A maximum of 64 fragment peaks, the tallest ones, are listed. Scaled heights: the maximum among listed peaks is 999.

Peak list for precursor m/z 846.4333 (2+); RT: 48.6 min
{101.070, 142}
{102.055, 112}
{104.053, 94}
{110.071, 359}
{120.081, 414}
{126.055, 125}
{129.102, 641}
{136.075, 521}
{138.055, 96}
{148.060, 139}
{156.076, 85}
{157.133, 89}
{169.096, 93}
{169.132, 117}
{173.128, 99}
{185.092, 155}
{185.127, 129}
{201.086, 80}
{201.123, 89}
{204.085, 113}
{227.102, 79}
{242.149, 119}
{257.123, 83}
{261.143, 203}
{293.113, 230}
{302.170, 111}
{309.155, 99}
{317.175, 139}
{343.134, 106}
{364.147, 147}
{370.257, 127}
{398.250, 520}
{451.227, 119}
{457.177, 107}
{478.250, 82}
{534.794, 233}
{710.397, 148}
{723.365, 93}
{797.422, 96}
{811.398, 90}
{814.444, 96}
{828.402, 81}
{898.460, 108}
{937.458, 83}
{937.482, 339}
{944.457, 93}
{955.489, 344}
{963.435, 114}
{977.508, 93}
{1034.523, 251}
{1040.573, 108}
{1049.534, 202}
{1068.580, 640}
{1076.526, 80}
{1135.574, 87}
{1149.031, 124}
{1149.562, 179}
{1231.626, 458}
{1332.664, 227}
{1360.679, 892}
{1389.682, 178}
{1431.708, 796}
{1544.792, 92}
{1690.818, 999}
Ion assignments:
148.060 y1 +E
261.143 y2 +L
398.250 b4
710.397 b8
797.422 b9 +S
898.460 b10 +T
955.489 b11 +G
478.250 b11^2
1068.580 b12 +I
534.794 b12^2
1231.626 b13 +Y
1360.679 b14 +E
1431.708 b15 +A
1544.792 b16 +L
937.482 b11-H2O
370.257 a4
157.133 int. AL-CO
185.092 int. PS
185.127 int. AL
201.086 int. EA
242.149 int. AAV
293.113 int. YE
364.147 int. YEA
102.055 Imm-E
136.075 Imm-Y
Peptide candidates:
#1 RAAVPSGASTGIYEALE, very strong, 99%
Formula: C73H118N20O26 | Calculated monoisotopic mass: 1690.8526 Da | Mass error: -0.3 ppm | Explained intensity: 51% | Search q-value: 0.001 | Measured neutral mass: 1690.852 Da

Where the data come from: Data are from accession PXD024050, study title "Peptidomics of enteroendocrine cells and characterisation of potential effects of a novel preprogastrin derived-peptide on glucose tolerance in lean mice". Sample origin: Mus musculus. Take into account that no protease digestion was applied to these peptides. Measured on Q Exactive.